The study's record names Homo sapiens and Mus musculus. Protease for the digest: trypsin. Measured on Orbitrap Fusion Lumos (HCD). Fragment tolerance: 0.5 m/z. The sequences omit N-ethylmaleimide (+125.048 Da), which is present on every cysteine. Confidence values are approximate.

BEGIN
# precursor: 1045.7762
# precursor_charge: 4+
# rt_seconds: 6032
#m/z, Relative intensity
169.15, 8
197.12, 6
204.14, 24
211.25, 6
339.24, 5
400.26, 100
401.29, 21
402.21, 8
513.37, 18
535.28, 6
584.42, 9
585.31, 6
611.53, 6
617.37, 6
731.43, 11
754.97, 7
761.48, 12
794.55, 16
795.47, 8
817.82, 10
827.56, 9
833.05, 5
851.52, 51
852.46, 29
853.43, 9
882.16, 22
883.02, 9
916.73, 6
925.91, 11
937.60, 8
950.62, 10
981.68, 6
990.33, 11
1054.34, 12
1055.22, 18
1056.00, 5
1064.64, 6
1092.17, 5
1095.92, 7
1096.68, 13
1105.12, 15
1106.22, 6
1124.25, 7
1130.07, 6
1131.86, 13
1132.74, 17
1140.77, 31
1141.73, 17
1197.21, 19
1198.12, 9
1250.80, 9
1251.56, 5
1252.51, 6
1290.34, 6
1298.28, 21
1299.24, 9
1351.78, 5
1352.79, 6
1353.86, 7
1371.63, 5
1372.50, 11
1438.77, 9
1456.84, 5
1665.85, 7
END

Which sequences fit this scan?
1. VPLEKEETSHIEELQSEETAISDFSTGENVGPLALPVGK (confidence 0.99)

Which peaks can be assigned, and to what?
| m/z | ion |
|---|---|
| 400.26 | y4 |
| 851.52 | y9 |
| 1140.77 | b20^2+ |
| 852.46 | y9 iso1 |
| 204.14 | y2 |
| 882.16 | b15^2+ |
| 1298.28 | b23^2+ |
| 401.29 | y4 iso1 |
| 1197.21 | b21^2+ |
| 513.37 | y5 |
| 794.55 | y8 |
| 1105.12 | b19^2+ |
| 761.48 | b13^2+ |
| 990.33 | b17^2+ |
| 925.91 | b16^2+ |
| 950.62 | y10 |
| 817.82 | b14^2+ |
| 1250.80 | y13 |
| 827.56 | b22^3+ |
| 584.42 | y6 |
| 1438.77 | y15 |
| 795.47 | y8 iso1 |
| 169.15 | a2 |
| 1064.64 | y11 |
| 197.12 | b2 |
| 1371.63 | b24^2+ |
| 1456.84 | b26-H2O^2+ |
| 1351.78 | y14 |

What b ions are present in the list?
b2, b13, b14, b15, b16, b17, b19, b20, b21, b22, b23 and b24.